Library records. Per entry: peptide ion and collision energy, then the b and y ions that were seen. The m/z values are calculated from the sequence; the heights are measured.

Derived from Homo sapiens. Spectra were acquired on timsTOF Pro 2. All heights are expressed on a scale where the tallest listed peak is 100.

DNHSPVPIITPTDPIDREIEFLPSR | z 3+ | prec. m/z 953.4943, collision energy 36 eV
367.1360	64	b3
454.1681	70	b4
650.2892	57	b6
736.3988	100	y12²⁺
1074.5579	38	b10
1105.0968	90	y19²⁺
1154.6310	76	y20²⁺

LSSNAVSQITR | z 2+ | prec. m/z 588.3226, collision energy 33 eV
276.1666	63	y2
389.2507	50	y3
473.2354	53	b5
517.3093	51	y4
572.3038	77	b6
604.3413	97	y5
659.3359	38	b7
703.4097	78	y6
774.4468	100	y7
888.4897	60	y8
900.4785	38	b9
975.5218	51	y9
1062.5538	5	y10

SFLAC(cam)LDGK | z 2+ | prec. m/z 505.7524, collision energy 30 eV
204.1343	26	y2
235.1077	29	b2
319.1612	48	y3
348.1918	28	b3
432.2453	20	y4
579.2595	26	b5
592.2759	100	y5
663.3130	41	y6
776.3971	86	y7
923.4655	17	y8

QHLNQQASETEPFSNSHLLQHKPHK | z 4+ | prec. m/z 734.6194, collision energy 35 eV
311.1588	51	b5²⁺
375.1881	88	b6²⁺
379.2088	62	b3
381.2245	70	y3
410.7067	48	b7²⁺
454.2227	66	b8²⁺
493.2518	27	b4
509.3195	44	y4
518.7440	61	b9²⁺
621.3104	35	b5
633.7891	82	b11²⁺
646.3784	45	y5
669.8731	57	y11²⁺
713.3891	57	y12²⁺
749.3689	52	b6
755.8497	69	b13²⁺
774.4370	27	y6
786.9233	66	y13²⁺
820.4060	57	b7
835.4497	100	y14²⁺
887.5210	35	y7
899.9710	58	y15²⁺
907.4380	32	b8
950.4948	56	y16²⁺
1000.6050	37	y8
1015.0161	47	y17²⁺
1058.5321	55	y18²⁺
1094.0507	61	y19²⁺

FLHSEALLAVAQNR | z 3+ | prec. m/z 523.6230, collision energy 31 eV
399.7109	27	b7²⁺
417.2205	35	y3
478.2878	11	y9²⁺
485.2507	21	b4
488.2576	86	y4
541.3057	15	b10²⁺
587.3260	72	y5
614.2933	66	b5
658.3631	70	y6
685.3304	35	b6
771.4471	22	y7
798.4145	100	b7
911.4985	24	b8
982.5356	21	b9

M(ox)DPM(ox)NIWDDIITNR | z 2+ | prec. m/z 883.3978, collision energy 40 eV
390.2096	53	y3
503.2936	63	y4
507.1578	53	b4
616.3777	71	y5
621.2007	84	b5
731.4046	81	y6
734.2848	41	b6
846.4316	12	y7
1032.5109	100	y8
1259.6378	48	y10
1263.5021	47	b10

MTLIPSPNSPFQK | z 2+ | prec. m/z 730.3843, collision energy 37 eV
346.1795	100	b3
422.2398	75	y3
459.2636	94	b4
519.2925	51	y4
606.3246	56	y5
817.4203	86	y7
904.4523	12	y8
941.4761	35	b9
1001.5051	89	y9
1114.5891	12	y10

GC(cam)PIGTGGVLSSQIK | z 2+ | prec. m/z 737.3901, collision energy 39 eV
218.0594	64	b2
260.1969	51	y2
315.1122	57	b3
428.1962	76	b4
475.2875	51	y4
485.2177	50	b5
562.3195	61	y5
586.2654	100	b6
643.2868	41	b7
675.4036	51	y6
700.3083	53	b8
774.4720	42	y7
799.3767	57	b9
831.4935	52	y8
888.5149	28	y9
912.4608	16	b10
989.5626	72	y10
999.4928	30	b11
1046.5841	85	y11
1159.6681	33	y12
1256.7208	23	y13

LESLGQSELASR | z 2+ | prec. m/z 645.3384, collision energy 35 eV
330.1660	39	b3
575.3148	42	y5
628.3301	32	b6
662.3468	48	y6
715.3621	44	b7
790.4053	25	y7
847.4268	100	y8
960.5109	34	y9
1028.5259	28	b10
1047.5430	29	y10

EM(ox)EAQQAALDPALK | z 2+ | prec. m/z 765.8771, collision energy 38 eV
260.1969	42	y2
277.0853	34	b2
331.2340	64	y3
406.1279	57	b3
428.2867	100	y4
543.3137	66	y5
605.2236	55	b5
656.3978	68	y6
727.4349	49	y7
733.2821	13	b6
798.4720	47	y8
804.3193	44	b7
926.5306	31	y9
1054.5891	23	y10

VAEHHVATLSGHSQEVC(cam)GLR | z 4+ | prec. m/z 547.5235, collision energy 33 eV
287.6403	89	b5²⁺
474.7320	90	y8²⁺
505.2551	39	y4
543.2615	100	y9²⁺
574.2732	8	b5
604.3235	34	y5
722.3541	70	y13²⁺
733.3661	47	y6
744.3787	23	b7
757.8726	72	y14²⁺
807.4069	30	y15²⁺
845.4265	45	b8
861.4247	39	y7
948.4567	60	y8
1142.5371	28	y10

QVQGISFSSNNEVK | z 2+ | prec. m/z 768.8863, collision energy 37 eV
228.1343	61	b2
246.1812	67	y2
356.1928	61	b3
413.2143	53	b4
526.2984	48	b5
603.3097	85	y5
690.3417	90	y6
760.3988	56	b7
777.3737	61	y7
847.4308	47	b8
924.4421	54	y8
1011.4742	100	y9
1124.5582	44	y10
1181.5797	84	y11
1291.5913	6	b12
1309.6383	77	y12

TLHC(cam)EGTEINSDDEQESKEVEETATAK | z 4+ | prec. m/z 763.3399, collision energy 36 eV
319.1976	72	y3
349.6500	67	b6²⁺
352.1979	32	b3
390.2347	65	y4
400.1738	66	b7²⁺
464.6951	59	b8²⁺
491.2824	97	y5
512.2286	63	b4
620.3250	47	y6
661.3277	58	y12²⁺
698.2927	43	b6
749.3676	59	y7
799.3403	11	b7
801.3228	17	b14²⁺
847.3918	54	y15²⁺
928.3829	42	b8
948.4213	55	y17²⁺
1005.4427	100	y18²⁺
1041.4669	54	b9
1242.5419	37	b11

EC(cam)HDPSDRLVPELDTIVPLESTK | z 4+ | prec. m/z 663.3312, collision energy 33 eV
290.0805	65	b2
387.2238	32	y7²⁺
427.1394	30	b3
464.2351	39	y4
542.1664	8	b4
555.7353	3	b9²⁺
577.3192	46	y5
605.2695	53	b10²⁺
608.3452	18	y11²⁺
672.8665	53	y12²⁺
674.3719	100	y6
718.3171	32	b12²⁺
773.4404	58	y7
774.8592	36	b13²⁺
832.3727	61	b14²⁺
882.8965	17	b15²⁺
886.5244	35	y8
939.4385	60	b16²⁺
987.5721	22	y9
1209.5317	16	b10